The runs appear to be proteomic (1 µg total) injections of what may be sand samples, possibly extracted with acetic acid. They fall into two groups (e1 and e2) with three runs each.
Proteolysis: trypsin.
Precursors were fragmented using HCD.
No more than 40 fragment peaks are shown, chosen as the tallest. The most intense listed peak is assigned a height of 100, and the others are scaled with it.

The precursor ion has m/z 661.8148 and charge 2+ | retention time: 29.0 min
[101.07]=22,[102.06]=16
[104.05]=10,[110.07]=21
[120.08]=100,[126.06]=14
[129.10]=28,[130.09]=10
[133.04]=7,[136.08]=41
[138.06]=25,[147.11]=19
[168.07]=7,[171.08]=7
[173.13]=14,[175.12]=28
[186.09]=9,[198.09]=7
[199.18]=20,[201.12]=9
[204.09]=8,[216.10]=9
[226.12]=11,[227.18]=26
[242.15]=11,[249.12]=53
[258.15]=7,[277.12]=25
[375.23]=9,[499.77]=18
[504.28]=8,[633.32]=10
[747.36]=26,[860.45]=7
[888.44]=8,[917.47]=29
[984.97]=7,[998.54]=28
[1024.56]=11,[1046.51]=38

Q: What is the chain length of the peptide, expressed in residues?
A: It has 11 residues.

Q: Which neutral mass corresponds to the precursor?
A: 1321.615 Da. Working: subtract the proton mass 1.00728 from the m/z, then multiply by 2.

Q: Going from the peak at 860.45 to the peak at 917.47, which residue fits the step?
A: The gap is 57.02, which matches glycine (G), residue mass 57.02.

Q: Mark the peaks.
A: {"175.12": "y1", "375.23": "y3", "504.28": "y4", "633.32": "y5", "747.36": "y6", "860.45": "y7", "917.47": "y8", "1046.51": "y9", "277.12": "b2", "249.12": "a2", "173.13": "int TV-CO", "201.12": "int TV", "102.06": "immonium E", "120.08": "immonium F"}

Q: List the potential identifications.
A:
1. FEEGLNEETVR (confident)

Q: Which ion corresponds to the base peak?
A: mz=120.08; ion=immonium F; description=the immonium ion of phenylalanine

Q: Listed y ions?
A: y1, y3, y4, y5, y6, y7, y8 and y9.

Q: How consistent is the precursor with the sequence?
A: The m/z calculates to 661.8148, so the error is 0.0 ppm.